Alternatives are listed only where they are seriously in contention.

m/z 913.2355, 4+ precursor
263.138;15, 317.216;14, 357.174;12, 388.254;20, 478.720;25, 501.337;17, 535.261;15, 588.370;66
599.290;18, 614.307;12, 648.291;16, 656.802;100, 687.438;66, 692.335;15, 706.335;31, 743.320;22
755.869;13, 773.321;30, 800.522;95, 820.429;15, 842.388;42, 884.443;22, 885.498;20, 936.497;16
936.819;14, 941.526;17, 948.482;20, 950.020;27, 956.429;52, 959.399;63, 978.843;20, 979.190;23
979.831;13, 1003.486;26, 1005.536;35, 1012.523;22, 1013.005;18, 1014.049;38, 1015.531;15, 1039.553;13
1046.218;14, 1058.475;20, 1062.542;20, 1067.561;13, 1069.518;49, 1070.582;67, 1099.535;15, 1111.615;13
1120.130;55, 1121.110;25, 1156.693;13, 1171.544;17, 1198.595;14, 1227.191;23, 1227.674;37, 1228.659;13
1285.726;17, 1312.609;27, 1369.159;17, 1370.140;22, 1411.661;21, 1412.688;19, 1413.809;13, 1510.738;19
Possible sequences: {"VMDM(ox)HLVNIQDVVLQENLEKEDQILVSLAGLK": 0.55, "VM(ox)DMHLVNIQDVVLQENLEKEDQILVSLAGLK": 0.45}
The site of the modification is ambiguous.
From protein: TBC1 domain family member 5 (Tbc1d5, Q80XQ2)
Fragment annotation, taking the likeliest candidate:
317.216: y3+
388.254: y4+
501.337: y5+
588.370: y6+
687.438: y7+
800.522: y8+
1156.693: y11+
1285.726: y12+
1413.809: y13+
885.498: y16++
950.020: y17++
1014.049: y18++
1070.582: y19++
1120.130: y20++
1227.191: y22++
743.320: b6+
842.388: b7+
956.429: b8+
478.720: b8++
1069.518: b9+
535.261: b9++
599.290: b10++
1312.609: b11+
656.802: b11++
1411.661: b12+
706.335: b12++
1510.738: b13+
755.869: b13++
1369.159: b23++
1005.536: y18-NH3++
1111.615: y20-NH3++
648.291: b11-NH3++
357.174: internal-IQD

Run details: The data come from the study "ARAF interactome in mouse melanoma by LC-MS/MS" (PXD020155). The sample was sourced from Mus musculus. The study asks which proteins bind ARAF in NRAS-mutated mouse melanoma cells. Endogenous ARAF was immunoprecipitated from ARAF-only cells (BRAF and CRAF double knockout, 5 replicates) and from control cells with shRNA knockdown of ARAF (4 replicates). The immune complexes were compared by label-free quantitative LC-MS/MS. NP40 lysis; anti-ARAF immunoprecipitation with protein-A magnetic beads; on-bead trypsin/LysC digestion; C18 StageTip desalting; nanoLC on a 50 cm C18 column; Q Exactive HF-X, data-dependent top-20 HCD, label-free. The sample: strain: NRAS-mutated mouse melanoma cells; material: cultured melanoma cells; medium: HAM F-12 with 10% fetal bovine serum; extract: anti-ARAF immunoprecipitation, on-bead tryptic digest. The peptides result from digestion with trypsin. Note that the data were acquired on Q Exactive HF-X with HCD fragmentation.